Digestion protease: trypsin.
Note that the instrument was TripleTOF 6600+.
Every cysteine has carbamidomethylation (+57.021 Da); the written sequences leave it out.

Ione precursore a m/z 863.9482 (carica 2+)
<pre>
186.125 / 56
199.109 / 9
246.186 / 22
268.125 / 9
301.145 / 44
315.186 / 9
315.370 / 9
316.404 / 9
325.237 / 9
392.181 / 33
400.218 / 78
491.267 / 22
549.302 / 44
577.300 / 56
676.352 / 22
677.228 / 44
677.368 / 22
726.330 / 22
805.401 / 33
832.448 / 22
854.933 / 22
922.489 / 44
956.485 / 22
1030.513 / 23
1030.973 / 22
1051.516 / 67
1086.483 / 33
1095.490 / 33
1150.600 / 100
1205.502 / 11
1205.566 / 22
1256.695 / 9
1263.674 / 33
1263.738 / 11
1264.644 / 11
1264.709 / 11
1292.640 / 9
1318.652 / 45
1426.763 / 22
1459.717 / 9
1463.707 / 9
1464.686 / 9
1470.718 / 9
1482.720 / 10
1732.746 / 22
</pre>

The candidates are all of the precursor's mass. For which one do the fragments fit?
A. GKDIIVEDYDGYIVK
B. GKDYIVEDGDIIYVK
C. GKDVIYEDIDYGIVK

B - GKDYIVEDGDIIYVK. Matched b and y ions stand at 5 for A, 12 for B and 8 for C.

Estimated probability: 0.99
Interpreted peaks: 246.186 (y2); 922.489 (y8); 1051.516 (y9); 1150.600 (y10); 1263.674 (y11); 1426.763 (y12); 186.125 (b2); 301.145 (b3); 577.300 (b5); 805.401 (b7); 1205.566 (b11); 1318.652 (b12); 1463.707 (b13-H2O); 1464.686 (b13-NH3); 549.302 (a5); 854.933 (prec-H2O++); 392.181 (int. DYI)